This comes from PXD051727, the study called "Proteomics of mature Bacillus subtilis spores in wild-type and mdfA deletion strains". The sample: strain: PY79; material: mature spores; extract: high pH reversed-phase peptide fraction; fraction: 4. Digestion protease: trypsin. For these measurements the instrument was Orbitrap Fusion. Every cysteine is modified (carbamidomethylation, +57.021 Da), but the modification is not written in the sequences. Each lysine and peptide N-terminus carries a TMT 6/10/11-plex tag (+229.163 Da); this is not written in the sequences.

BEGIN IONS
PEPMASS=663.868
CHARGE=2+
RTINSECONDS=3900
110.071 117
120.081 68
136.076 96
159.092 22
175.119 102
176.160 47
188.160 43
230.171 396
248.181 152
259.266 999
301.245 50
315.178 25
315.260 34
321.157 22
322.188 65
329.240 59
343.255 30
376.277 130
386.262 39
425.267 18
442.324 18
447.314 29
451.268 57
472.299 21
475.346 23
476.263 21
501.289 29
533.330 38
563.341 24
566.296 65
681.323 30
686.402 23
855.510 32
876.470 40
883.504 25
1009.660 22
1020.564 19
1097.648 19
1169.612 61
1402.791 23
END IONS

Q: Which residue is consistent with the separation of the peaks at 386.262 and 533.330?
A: Here the gap is 147.068, a match for phenylalanine (F) with its residue mass of 147.068.

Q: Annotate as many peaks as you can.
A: 230.171 tag ion; 175.119 y1; 136.076 immonium Y; 120.081 immonium F; 566.296 y4; 329.240 b1; 451.268 y3; 301.245 a1; 876.470 b6; 386.262 b2; 533.330 b3; 681.323 y5; 321.157 y2-NH3

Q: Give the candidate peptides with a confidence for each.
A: VGFIN[Deamidated]DLYR [99%]

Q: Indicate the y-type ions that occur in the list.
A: y1, y3, y4 and y5.

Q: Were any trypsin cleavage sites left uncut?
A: Count: 0.